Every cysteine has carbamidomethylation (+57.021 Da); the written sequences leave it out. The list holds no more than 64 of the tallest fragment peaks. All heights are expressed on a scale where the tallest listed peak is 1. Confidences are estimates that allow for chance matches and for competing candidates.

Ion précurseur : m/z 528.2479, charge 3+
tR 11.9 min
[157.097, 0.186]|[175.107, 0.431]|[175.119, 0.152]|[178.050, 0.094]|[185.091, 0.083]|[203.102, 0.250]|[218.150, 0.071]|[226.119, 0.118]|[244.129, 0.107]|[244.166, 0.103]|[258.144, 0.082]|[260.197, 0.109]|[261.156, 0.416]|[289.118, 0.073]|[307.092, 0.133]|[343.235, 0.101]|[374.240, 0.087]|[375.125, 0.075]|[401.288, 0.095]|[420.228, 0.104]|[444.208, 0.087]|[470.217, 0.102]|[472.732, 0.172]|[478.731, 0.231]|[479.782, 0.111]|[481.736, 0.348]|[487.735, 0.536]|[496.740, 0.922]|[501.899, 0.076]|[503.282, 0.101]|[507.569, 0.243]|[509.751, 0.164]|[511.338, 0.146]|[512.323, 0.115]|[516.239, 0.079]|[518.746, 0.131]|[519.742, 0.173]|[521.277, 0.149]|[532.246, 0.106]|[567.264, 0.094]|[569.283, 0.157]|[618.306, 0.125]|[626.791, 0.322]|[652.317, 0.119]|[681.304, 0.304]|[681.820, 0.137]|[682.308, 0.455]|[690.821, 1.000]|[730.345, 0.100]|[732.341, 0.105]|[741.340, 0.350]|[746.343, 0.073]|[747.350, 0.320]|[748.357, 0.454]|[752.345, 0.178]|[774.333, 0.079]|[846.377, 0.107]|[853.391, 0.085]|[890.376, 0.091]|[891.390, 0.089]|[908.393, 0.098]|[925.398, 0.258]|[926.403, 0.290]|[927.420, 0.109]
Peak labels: a2 at 175.107 | b2-H2O at 185.091 | b2 at 203.102 | y2 at 260.197 | y3 at 420.228 | y4 at 521.277 | y9^2 at 569.283 | y10^2 at 626.791 | y5 at 681.304 | y11-H2O^2 at 681.820 | y11-NH3^2 at 682.308 | y11^2 at 690.821 | b6 at 730.345 | y12-H2O^2 at 732.341 | y12^2 at 741.340 | y6 at 752.345 | y7 at 853.391
Suggested sequence: TTQDRQTACTCLK (prob. 0.99)
Mods: only the fixed ones; Formula: C61H107N21O24S2; Theoretical neutral mass: 1581.7239 Da; Precursor mass error: -1.3 ppm; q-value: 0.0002; Residues the ladder does not order: R5-Q6, L12-K13

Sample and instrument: Species: Nicotiana benthamiana. Cleaved with trypsin. Instrument: Q Exactive; fragmentation: HCD.